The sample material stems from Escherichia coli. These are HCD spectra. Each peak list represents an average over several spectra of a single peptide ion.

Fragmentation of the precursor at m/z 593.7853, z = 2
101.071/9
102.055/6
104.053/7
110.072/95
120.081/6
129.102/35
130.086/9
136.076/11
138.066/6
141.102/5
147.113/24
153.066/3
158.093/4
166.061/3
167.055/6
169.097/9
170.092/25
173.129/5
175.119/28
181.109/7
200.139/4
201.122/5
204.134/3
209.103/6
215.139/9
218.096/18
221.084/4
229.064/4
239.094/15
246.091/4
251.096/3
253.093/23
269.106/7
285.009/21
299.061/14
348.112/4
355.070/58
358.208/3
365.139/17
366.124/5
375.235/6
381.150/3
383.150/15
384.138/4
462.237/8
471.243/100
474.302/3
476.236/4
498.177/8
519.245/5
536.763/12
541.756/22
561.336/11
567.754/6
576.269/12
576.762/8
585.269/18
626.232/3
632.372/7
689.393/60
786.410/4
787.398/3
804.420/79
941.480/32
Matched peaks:
| m/z | ion |
|---|---|
| 175.12 | y1 +R |
| 375.24 | y3 +SL |
| 474.30 | y4 +V |
| 561.34 | y5 +S |
| 632.37 | y6 +A |
| 689.39 | y7 +G |
| 804.42 | y8 +D |
| 941.48 | y9 +H |
| 471.24 | y9^2+ |
| 536.76 | y10^2+ +M |
| 246.09 | b2 +NM |
| 383.15 | b3 +H |
| 498.18 | b4 +D |
| 626.23 | b6 +GA |
| 158.09 | y1-NH3 |
| 358.21 | y3-NH3 |
| 786.41 | y8-H2O |
| 787.40 | y8-NH3 |
| 462.24 | y9-H2O^2+ |
| 229.06 | b2-NH3 |
| 365.14 | b3-H2O |
| 366.12 | b3-NH3 |
| 218.10 | a2 |
| 585.27 | precursor-NH3^2+ |
| 173.13 | int. SL-CO |
| 201.12 | int. SL |
| 253.09 | int. HD |
| 269.11 | int. MH |
| 381.15 | int. HDGA |
| 384.14 | int. MHD |
| 104.05 | immonium M |
| 110.07 | immonium H |
Peptide call: NMHDGASVSLR
How sure: 99%
Also possible: none
Formula: C47H79N17O17S
Monoisotopic mass: 1185.5561 Da
Explained intensity: 63%
Cleavages seen: 9 of 10
Residues whose order the peaks leave open: S9-L10